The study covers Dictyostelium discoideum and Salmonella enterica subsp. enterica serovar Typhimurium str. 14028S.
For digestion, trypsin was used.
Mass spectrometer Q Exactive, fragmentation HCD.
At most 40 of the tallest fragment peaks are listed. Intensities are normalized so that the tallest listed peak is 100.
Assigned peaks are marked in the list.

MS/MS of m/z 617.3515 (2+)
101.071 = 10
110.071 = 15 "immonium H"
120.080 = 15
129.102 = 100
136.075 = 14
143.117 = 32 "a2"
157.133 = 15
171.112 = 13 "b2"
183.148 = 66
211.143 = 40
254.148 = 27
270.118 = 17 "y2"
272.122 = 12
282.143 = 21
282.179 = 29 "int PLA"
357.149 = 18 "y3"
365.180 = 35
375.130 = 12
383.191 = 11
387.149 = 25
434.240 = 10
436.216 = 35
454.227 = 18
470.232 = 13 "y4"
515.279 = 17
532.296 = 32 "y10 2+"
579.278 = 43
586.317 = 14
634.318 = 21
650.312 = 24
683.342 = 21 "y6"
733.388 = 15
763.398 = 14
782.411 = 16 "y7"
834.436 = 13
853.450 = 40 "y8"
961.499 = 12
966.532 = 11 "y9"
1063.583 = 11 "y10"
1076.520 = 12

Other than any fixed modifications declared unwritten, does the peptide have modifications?
No, none.

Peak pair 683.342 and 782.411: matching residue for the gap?
Subtraction gives 99.069, which matches the residue mass of valine (V) (99.068).

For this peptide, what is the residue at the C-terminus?
Asparagine [N].

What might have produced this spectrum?
1. AVPLAVNVISHN: secure

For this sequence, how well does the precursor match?
Theoretical m/z = 617.3511, thus error = +0.6 ppm.

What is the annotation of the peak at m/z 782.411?
For m/z 782.411, the assignment is y7: the last 7 residues (VNVISHN), charge 1+.

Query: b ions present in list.
b2.

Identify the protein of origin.
Actin-related protein 3 (arpC, P42528, Dictyostelium discoideum), residues 360 to 371.